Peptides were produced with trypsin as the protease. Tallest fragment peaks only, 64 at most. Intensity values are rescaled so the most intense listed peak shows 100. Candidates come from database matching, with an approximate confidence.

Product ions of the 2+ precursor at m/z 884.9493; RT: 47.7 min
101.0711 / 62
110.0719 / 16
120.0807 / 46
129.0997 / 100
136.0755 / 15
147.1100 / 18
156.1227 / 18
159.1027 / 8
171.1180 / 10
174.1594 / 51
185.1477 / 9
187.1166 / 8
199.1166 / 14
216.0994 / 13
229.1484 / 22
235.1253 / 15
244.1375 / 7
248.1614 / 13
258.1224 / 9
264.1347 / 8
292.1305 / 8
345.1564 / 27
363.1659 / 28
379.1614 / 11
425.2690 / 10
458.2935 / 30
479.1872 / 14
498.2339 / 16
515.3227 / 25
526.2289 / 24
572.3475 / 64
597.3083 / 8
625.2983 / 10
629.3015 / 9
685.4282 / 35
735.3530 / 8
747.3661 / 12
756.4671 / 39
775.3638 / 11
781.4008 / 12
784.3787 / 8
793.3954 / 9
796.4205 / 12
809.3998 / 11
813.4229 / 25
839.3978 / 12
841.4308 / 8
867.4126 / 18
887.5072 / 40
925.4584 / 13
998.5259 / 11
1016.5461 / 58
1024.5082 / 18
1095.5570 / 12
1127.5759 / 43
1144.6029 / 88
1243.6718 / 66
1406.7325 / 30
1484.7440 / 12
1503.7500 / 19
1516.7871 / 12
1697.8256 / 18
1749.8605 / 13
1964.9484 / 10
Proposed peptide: FSQYVQEMALGGPLTK (high)
Molecular formula: C80H125N19O24S; Theoretical neutral mass: 1767.8866 Da; Intensity explained: 61%; Bond coverage: 12 of 15; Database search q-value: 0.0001; Neutral mass: 1767.884 Da
Identified fragments: 147.1100 is y1; 248.1614 is y2; 458.2935 is y4; 515.3227 is y5; 572.3475 is y6; 685.4282 is y7; 756.4671 is y8; 887.5072 is y9; 1016.5461 is y10; 1144.6029 is y11; 1243.6718 is y12; 1406.7325 is y13; 363.1659 is b3; 526.2289 is b4; 625.2983 is b5; 998.5259 is y10-H2O; 1127.5759 is y11-NH3; 1516.7871 is y14-H2O; 345.1564 is b3-H2O; 735.3530 is b6-H2O; 1503.7500 is b14-H2O; 498.2339 is a4; 216.0994 is internal SQ; 264.1347 is internal QY-CO; 292.1305 is internal QY; 379.1614 is internal SQY; 101.0711 is imm. Q; 120.0807 is imm. F; 136.0755 is imm. Y